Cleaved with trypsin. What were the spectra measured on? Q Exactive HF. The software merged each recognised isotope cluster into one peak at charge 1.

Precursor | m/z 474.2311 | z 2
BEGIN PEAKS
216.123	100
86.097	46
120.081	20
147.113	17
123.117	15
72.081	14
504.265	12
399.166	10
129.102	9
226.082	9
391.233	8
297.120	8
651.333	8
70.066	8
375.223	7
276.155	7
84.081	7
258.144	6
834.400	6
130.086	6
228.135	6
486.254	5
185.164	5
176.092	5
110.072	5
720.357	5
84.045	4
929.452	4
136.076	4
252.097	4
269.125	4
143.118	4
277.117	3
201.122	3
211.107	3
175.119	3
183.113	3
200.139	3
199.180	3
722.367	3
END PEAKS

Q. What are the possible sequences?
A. [-17.0265]-QNAFEVEK [very high]

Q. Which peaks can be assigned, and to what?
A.
| m/z | ion |
|---|---|
| 147.113 | y1 |
| 276.155 | y2 |
| 375.223 | y3 |
| 504.265 | y4 |
| 651.333 | y5 |
| 722.367 | y6 |
| 226.082 | b2 |
| 297.120 | b3 |
| 129.102 | y1-18 |
| 130.086 | y1-17 |
| 258.144 | y2-18 |
| 486.254 | y4-18 |
| 84.045 | a1 |
| 269.125 | a3 |
| 72.081 | imm V |
| 84.081 | imm K-17 |
| 120.081 | imm F |

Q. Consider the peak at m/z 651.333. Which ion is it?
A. Ion: y5. m/z: 651.333. Corresponds to the last 5 residues (FEVEK), charge 1+.